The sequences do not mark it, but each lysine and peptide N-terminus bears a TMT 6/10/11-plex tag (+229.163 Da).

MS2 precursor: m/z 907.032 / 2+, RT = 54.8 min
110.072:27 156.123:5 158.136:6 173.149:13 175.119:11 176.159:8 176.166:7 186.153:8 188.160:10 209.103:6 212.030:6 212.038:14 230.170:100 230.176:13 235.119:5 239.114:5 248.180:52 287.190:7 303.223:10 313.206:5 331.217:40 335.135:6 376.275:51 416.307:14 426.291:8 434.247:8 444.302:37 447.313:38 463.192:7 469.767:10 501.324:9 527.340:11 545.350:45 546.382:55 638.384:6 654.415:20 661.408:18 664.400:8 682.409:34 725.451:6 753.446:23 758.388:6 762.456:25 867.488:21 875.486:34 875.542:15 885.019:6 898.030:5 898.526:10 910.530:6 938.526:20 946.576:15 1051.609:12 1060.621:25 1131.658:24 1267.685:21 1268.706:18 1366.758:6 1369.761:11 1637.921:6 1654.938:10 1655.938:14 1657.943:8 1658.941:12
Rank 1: TITHANALTDVAK 0.99
Calculated mass: 1812.0511 Da; Matched intensity: 74%; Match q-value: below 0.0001; Organism: Equus caballus; Observed mass: 1812.049 Da; Residues the ladder does not order: none
Ion assignments:
* 110.072 = Imm-H
* 209.103 = internal HA
* 230.170 = tag ion
* 239.114 = internal TH
* 303.223 = a1
* 331.217 = b1
* 376.275 = y1
* 416.307 = a2
* 426.291 = b2-H2O
* 434.247 = b6 2+
* 444.302 = b2
* 447.313 = y2
* 469.767 = b7 2+
* 527.340 = b3-H2O
* 545.350 = b3
* 546.382 = y3
* 654.415 = a4
* 661.408 = y4
* 664.400 = b4-H2O
* 682.409 = b4
* 725.451 = a5
* 753.446 = b5
* 762.456 = y5
* 867.488 = b6
* 875.542 = y6
* 898.030 = precursor-H2O 2+
* 898.526 = precursor-NH3 2+
* 910.530 = a7
* 938.526 = b7
* 946.576 = y7
* 1051.609 = b8
* 1060.621 = y8
* 1131.658 = y9
* 1267.685 = b10
* 1268.706 = y10
* 1366.758 = b11
* 1369.761 = y11

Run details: Sample origin: Equus caballus. Conditions of this sample: strain: Thoroughbred; material: gluteus medius muscle; mixed groups: 5 RER-susceptible and 5 control horses in one TMT11 multiplex. The proteins underwent trypsin digestion. Spectrometer: Q Exactive HF.